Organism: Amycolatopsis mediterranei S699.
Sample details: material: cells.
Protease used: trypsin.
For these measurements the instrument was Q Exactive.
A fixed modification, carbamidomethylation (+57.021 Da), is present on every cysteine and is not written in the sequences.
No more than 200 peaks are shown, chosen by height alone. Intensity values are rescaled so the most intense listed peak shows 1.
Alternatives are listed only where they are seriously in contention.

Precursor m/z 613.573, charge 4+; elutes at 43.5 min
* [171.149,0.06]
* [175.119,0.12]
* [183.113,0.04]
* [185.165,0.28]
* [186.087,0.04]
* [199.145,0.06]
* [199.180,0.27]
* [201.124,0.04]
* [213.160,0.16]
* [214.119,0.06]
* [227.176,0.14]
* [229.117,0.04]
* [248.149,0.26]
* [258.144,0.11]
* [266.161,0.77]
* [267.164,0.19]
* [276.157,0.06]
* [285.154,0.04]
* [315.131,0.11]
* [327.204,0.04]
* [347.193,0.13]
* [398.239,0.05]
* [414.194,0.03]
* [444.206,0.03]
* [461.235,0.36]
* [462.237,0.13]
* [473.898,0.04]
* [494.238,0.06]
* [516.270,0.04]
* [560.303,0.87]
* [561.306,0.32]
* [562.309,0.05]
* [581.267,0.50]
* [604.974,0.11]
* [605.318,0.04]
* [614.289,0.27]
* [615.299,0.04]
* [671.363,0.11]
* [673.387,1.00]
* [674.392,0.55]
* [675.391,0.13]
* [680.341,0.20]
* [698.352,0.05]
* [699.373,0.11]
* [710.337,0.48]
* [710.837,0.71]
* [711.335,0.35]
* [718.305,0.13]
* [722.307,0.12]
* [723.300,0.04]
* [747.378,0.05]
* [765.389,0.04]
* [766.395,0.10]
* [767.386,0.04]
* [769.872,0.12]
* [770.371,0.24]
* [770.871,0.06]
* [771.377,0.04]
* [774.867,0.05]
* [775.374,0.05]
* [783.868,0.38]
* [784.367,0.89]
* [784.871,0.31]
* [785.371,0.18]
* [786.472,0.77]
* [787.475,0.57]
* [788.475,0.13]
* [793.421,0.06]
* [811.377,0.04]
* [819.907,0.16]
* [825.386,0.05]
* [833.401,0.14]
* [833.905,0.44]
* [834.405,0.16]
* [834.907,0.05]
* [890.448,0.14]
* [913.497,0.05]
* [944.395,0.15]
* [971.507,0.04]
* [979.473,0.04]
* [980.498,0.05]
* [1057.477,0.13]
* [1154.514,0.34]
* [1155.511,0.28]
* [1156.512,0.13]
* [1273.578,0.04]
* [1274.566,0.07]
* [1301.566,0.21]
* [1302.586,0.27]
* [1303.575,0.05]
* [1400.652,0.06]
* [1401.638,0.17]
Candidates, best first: {"HKPTYAPHVDTGDFVIIVNAEK": "almost certain"}
Formula: C112H171N29O33
Cleavages seen: 10 of 21
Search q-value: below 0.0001
Fragment assignments: 185.165 [int. VI-CO]; 186.087 [int. NA]; 199.180 [int. II-CO]; 213.160 [int. VI]; 214.119 [int. VN]; 227.176 [int. II]; 248.149 [b2-H2O]; 258.144 [y2-H2O]; 266.161 [b2]; 267.164 [b2 M+1]; 276.157 [y2]; 285.154 [int. VNA]; 315.131 [int. NAE]; 327.204 [int. KPT]; 347.193 [y3]; 398.239 [int. IVNA]; 444.206 [y4-NH3]; 461.235 [y4]; 462.237 [y4 M+1]; 473.898 [b13³⁺]; 516.270 [b9²⁺]; 560.303 [y5]; 561.306 [y5 M+1]; 562.309 [y5 M+2]; 673.387 [y6]; 674.392 [y6 M+1]; 675.391 [y6 M+2]; 710.337 [b13²⁺]; 710.837 [b13²⁺ M+1]; 711.335 [b13²⁺ M+2]; 774.867 [b14-H2O²⁺]; 775.374 [b14-H2O²⁺ M+1]; 783.868 [b14²⁺]; 786.472 [y7]; 787.475 [y7 M+1]; 788.475 [y7 M+2]; 833.401 [b15²⁺]; 1401.638 [b13-H2O]